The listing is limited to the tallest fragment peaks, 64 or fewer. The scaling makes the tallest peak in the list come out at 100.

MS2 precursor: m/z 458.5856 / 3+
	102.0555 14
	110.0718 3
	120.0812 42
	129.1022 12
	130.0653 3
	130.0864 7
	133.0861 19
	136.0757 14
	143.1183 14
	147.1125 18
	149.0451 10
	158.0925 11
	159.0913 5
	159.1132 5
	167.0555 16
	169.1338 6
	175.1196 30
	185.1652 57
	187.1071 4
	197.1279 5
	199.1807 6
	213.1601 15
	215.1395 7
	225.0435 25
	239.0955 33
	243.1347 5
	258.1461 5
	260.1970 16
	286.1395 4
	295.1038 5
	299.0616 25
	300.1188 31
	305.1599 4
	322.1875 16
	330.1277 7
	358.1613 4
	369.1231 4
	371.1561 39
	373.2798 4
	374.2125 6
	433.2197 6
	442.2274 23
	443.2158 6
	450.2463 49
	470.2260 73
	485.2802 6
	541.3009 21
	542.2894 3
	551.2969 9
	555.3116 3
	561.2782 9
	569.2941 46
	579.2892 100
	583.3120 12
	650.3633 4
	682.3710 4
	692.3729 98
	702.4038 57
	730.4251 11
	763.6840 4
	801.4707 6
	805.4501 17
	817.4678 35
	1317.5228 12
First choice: VPSDAVILEQFR
Confidence: firm, 99%
Theoretical neutral mass: 1372.7351 Da
Explained intensity: 64%
Backbone bonds with an ion: 8 of 11
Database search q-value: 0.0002
Assigned peaks: 579.2892 -> y4; 692.3729 -> y5; 470.2260 -> b5; 185.1652 -> int(VI-CO); 450.2463 -> y3; 569.2941 -> b6; 120.0812 -> Imm-F; 371.1561 -> int(PSDA); 300.1188 -> int(PSD); 175.1196 -> y1; 442.2274 -> a5; 541.3009 -> a6; 805.4501 -> y6; 322.1875 -> y2; 213.1601 -> int(VI); 102.0555 -> Imm-E; 583.3120 -> int(PSDAVI); 158.0925 -> y1-NH3; 561.2782 -> y4-H2O; 215.1395 -> int(LE-CO); 169.1338 -> a2; 433.2197 -> y3-NH3; 243.1347 -> int(LE); 197.1279 -> b2; 305.1599 -> y2-NH3; 682.3710 -> b7; 286.1395 -> int(DAV)

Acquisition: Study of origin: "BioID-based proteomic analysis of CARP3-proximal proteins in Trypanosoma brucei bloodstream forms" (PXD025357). Derived from Trypanosoma brucei. Conditions of this sample: material: cells; time: bloodstream form. Digestion of the proteins employed trypsin. Instrument | Q Exactive. The software merged each recognised isotope cluster into one peak at charge 1.